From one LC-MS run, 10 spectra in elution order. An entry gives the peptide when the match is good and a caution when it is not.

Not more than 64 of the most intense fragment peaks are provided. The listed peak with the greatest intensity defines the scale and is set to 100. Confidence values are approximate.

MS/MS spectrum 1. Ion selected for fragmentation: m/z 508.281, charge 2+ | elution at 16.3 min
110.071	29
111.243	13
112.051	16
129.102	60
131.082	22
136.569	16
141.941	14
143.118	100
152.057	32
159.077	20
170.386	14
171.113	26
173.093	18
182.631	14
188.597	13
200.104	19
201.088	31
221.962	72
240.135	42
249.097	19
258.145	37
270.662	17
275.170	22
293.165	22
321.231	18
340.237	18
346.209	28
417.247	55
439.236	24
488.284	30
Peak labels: 275.170 is y(2), 346.209 is y(3), 417.247 is y(4), 488.284 is y(5), 171.113 is b(2), 258.145 is b(3), 129.102 is y(1)-H2O, 240.135 is b(3)-H2O, 143.118 is a(2), 131.082 is internal SA-CO, 159.077 is internal SA, 200.104 is internal AQ
Likeliest peptide: AVSAQAAAAQK, secure, 99%

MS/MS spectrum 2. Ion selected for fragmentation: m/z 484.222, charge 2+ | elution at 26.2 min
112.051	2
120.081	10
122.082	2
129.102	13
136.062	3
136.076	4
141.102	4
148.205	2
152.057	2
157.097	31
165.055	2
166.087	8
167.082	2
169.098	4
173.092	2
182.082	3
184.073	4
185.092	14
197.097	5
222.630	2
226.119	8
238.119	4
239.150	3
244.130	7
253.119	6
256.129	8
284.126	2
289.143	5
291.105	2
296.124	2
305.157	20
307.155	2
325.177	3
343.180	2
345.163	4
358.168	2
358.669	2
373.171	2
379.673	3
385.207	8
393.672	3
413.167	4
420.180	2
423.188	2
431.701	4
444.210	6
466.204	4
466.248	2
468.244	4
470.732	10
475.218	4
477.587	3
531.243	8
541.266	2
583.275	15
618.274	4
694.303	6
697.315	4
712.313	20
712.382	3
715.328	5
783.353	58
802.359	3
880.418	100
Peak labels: 166.087 is y(1), 253.119 is y(2), 468.244 is y(4), 583.275 is y(5), 712.313 is y(6), 783.353 is y(7), 185.092 is b(2), 256.129 is b(3), 715.328 is b(7), 358.168 is b(7)++, 802.359 is b(8), 694.303 is y(6)-H2O, 431.701 is y(8)-H2O++, 167.082 is b(2)-H2O, 238.119 is b(3)-H2O, 697.315 is b(7)-H2O, 157.097 is a(2), 475.218 is precursor-H2O++, 141.102 is internal PA-CO, 169.098 is internal PA, 244.130 is internal DK, 373.171 is internal EDK, 413.167 is internal PAED, 444.210 is internal AEDK, 541.266 is internal PAEDK, 120.081 is imm(F)
Likeliest peptide: SPAEDKSSF, secure, 99%

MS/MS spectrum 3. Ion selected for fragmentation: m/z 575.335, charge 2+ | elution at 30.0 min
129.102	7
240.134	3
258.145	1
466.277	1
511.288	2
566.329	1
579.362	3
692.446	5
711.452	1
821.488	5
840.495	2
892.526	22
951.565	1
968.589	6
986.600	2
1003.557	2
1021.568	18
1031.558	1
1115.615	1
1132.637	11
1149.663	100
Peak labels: 466.277 is y(3), 579.362 is y(4), 692.446 is y(5), 840.495 is b(7), 968.589 is b(8), 951.565 is b(8)-NH3, 566.329 is precursor-H2O++, 1149.663 is precursor
Likeliest peptide: TELNLLRKY, probable, 90%

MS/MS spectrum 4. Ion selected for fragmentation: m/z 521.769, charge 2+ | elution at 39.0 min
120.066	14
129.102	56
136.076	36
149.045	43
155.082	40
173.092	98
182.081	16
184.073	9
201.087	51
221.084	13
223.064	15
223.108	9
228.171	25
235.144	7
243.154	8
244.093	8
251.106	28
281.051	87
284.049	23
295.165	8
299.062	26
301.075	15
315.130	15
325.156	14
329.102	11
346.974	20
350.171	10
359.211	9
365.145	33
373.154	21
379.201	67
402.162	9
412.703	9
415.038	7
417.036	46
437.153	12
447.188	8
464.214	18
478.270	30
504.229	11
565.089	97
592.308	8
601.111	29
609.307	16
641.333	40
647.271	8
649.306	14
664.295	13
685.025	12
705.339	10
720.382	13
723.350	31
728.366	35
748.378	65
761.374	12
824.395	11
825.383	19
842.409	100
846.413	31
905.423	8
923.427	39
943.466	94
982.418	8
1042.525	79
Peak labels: 182.081 is y(1), 295.165 is y(2), 846.413 is y(7), 943.466 is y(8), 748.378 is b(7), 720.382 is a(7), 136.076 is imm(Y)
Likeliest peptide: VPTQQGHLY, probable, 90%
Looks chimeric with: AENSYVKMT, charge 2, m/z 521.75; its peaks: 120.066 is y(1), 201.087 is b(2), 251.106 is y(2), 315.130 is b(3), 379.201 is y(3), 402.162 is b(4), 478.270 is y(4), 641.333 is y(5), 664.295 is b(6), 728.366 is y(6), 842.409 is y(7), 923.427 is b(8)

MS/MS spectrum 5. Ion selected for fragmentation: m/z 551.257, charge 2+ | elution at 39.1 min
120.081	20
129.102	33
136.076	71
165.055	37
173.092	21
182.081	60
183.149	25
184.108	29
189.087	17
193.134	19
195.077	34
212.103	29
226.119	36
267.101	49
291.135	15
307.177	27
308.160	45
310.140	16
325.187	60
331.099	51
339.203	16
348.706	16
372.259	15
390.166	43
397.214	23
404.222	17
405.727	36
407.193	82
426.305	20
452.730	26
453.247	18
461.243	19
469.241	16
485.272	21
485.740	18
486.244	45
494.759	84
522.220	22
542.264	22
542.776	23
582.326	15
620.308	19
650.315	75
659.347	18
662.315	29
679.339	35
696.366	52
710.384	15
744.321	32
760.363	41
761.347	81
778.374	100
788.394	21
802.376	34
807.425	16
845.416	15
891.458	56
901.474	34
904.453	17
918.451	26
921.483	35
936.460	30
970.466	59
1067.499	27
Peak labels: 267.101 is y(2), 802.376 is y(7), 970.466 is y(9), 485.740 is y(9)++, 936.460 is b(9), 918.451 is b(9)-H2O
Likeliest peptide: MPAPHTSITM(+15.99), probable, 90%
Looks chimeric with: NPLQKDPQY, charge 2, m/z 551.78; its peaks: 182.081 is y(1), 212.103 is b(2), 310.140 is y(2), 325.187 is b(3), 407.193 is y(3), 453.247 is b(4), 522.220 is y(4), 650.315 is y(5), 696.366 is b(6), 778.374 is y(6), 891.458 is y(7), 921.483 is b(8)

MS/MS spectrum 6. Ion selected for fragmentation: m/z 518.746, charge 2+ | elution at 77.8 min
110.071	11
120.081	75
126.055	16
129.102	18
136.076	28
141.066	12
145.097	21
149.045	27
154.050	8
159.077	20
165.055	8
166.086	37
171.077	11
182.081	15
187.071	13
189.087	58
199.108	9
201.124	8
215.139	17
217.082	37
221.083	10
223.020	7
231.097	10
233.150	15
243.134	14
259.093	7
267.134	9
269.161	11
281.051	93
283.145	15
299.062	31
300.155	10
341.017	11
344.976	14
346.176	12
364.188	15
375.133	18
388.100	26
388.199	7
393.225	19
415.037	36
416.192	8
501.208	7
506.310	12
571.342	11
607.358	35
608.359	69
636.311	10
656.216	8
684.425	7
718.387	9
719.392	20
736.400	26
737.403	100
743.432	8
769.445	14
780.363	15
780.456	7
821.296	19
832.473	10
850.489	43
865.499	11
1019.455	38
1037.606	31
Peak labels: 166.086 is y(1), 267.134 is y(2), 364.188 is y(3), 259.093 is b(2), 346.176 is y(3)-H2O, 231.097 is a(2), 120.081 is imm(F)
Likeliest peptide: EEVDVTPTF, probable, 90%
Looks chimeric with: GEIETIARF, charge 2, m/z 518.28; its peaks: 187.071 is b(2), 300.155 is b(3), 393.225 is y(3), 506.310 is y(4), 607.358 is y(5), 736.400 is y(6)

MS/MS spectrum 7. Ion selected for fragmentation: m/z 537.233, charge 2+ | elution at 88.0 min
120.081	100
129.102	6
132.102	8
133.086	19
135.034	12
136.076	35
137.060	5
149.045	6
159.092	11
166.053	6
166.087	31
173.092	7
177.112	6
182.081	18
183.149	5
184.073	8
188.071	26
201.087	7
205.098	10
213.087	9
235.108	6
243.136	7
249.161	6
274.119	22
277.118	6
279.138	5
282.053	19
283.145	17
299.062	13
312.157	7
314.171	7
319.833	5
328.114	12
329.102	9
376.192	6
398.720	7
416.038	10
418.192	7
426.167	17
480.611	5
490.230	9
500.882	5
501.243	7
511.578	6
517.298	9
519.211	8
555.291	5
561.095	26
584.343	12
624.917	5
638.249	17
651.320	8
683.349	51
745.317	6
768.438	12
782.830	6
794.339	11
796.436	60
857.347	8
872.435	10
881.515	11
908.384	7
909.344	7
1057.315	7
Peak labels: 166.087 is y(1), 426.167 is b(3), 638.249 is b(5), 794.339 is b(7), 908.384 is b(8), 745.317 is y(7)-H2O, 283.145 is a(2), 312.157 is internal PDV, 328.114 is internal DPD, 120.081 is imm(F), 136.076 is imm(Y)
Likeliest peptide: FYDPDVGNF, secure, 98%

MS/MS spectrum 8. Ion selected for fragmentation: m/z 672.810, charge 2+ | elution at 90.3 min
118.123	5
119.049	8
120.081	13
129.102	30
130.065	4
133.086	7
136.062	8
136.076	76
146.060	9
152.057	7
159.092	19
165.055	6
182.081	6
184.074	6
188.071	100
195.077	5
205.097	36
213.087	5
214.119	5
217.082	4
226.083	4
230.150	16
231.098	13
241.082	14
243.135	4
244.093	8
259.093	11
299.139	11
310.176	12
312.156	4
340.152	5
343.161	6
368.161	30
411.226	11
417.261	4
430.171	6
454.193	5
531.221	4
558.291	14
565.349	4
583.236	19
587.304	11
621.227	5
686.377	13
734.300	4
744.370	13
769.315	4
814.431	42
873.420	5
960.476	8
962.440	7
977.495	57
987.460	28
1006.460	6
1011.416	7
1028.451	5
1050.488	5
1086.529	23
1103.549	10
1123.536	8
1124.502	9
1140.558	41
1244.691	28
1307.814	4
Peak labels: 182.081 is y(1), 310.176 is y(2), 411.226 is y(3), 558.291 is y(4), 744.370 is y(5), 873.420 is y(6), 987.460 is y(7), 1086.529 is y(8), 259.093 is b(2), 241.082 is b(2)-H2O, 340.152 is b(3)-H2O, 454.193 is b(4)-H2O, 583.236 is b(5)-H2O, 769.315 is b(6)-H2O, 231.098 is a(2), 343.161 is internal EVN, 430.171 is internal NEW, 120.081 is imm(F), 136.076 is imm(Y), 159.092 is imm(W)
Likeliest peptide: EEVNEWFTKY, secure, 99%
Looks chimeric with: KELTDVQYYW, charge 2, m/z 672.83; its peaks: 205.097 is y(1), 368.161 is y(2), 531.221 is y(3), 587.304 is b(5), 686.377 is b(6), 814.431 is b(7), 977.495 is b(8), 1140.558 is b(9)

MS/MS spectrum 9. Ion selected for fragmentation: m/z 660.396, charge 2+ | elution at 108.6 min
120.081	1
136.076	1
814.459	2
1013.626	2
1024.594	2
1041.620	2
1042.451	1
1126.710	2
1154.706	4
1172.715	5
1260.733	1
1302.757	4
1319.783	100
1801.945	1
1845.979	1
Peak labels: 1041.620 is b(8), 1154.706 is b(9), 814.459 is b(6)-NH3, 1024.594 is b(8)-NH3, 1013.626 is a(8), 1126.710 is a(9), 1319.783 is precursor, 120.081 is imm(F), 136.076 is imm(Y)
Likeliest peptide: RYLRELPLLF, uncertain, 60% / none of these, uncertain, 40%

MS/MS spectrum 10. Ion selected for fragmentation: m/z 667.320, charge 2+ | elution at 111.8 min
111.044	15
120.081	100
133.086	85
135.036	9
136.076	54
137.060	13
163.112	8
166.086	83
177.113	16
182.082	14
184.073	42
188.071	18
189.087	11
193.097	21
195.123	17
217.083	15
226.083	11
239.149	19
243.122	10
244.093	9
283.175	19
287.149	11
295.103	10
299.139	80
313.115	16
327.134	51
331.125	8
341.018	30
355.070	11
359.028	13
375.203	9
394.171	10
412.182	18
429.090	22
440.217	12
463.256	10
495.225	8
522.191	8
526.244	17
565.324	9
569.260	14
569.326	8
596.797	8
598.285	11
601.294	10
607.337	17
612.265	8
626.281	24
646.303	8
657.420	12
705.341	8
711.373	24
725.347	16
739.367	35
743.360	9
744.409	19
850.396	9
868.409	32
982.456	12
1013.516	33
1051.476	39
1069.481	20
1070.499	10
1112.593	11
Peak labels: 166.086 is y(1), 327.134 is b(2), 440.217 is b(3), 569.260 is b(4), 626.281 is b(5), 739.367 is b(6), 868.409 is b(7), 982.456 is b(8), 1069.481 is b(9), 850.396 is b(7)-H2O, 1051.476 is b(9)-H2O, 299.139 is a(2), 598.285 is a(5), 711.373 is a(6), 226.083 is internal EN-H2O, 244.093 is internal EN, 313.115 is internal ENS-H2O, 331.125 is internal ENS, 120.081 is imm(F), 136.076 is imm(Y)
Likeliest peptide: YYIEGIENSVF, secure, 99%

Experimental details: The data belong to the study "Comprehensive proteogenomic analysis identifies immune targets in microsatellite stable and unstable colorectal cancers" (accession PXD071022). The sample was sourced from Homo sapiens. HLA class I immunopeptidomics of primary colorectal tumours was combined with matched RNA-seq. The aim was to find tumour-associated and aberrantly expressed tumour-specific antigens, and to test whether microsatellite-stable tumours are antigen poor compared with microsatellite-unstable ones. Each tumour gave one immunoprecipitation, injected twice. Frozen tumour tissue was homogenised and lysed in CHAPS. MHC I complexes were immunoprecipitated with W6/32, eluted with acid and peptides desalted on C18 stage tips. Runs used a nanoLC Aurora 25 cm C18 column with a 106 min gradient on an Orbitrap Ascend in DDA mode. Experimental condition: material: primary tumor tissue (sigmoid colon); clinical group: colon adenocarcinoma; extract: HLA class I peptides (W6/32 immunoprecipitation). Protease: none. Spectrometer: Orbitrap Ascend.